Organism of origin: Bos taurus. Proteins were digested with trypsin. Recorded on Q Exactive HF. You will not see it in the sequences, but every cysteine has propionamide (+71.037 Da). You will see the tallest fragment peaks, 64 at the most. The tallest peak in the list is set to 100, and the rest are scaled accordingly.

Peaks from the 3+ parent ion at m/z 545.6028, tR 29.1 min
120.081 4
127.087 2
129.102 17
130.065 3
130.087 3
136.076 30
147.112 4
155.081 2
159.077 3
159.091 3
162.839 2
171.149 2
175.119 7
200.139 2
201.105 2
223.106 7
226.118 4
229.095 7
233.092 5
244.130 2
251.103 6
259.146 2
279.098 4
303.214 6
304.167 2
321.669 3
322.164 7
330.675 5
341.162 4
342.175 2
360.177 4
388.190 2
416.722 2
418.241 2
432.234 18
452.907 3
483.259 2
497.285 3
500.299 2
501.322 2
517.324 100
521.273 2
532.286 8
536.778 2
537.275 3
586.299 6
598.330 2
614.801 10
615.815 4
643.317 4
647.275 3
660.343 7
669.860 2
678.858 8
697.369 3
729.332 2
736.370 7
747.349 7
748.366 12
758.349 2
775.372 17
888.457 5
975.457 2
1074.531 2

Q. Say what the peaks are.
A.
* 147.112 = y1
* 303.214 = y2
* 418.241 = y3
* 532.286 = y4
* 660.343 = y5
* 330.675 = y5 2+
* 775.372 = y6
* 388.190 = y6 2+
* 888.457 = y7
* 1074.531 = y8
* 586.299 = y9 2+
* 614.801 = y10 2+
* 678.858 = y11 2+
* 452.907 = y11 3+
* 736.370 = y12 2+
* 279.098 = b2
* 747.349 = b6
* 975.457 = b8
* 129.102 = y1-H2O
* 130.087 = y1-NH3
* 643.317 = y5-NH3
* 321.669 = y5-H2O 2+
* 322.164 = y5-NH3 2+
* 758.349 = y6-NH3
* 669.860 = y11-H2O 2+
* 729.332 = b6-H2O
* 251.103 = a2
* 127.087 = GP-CO internal
* 155.081 = GP internal
* 244.130 = DK internal
* 341.162 = GPW internal
* 136.076 = Imm-Y
* 159.091 = Imm-W

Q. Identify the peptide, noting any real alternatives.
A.
  YDKGPWLDQNDRK | 0.99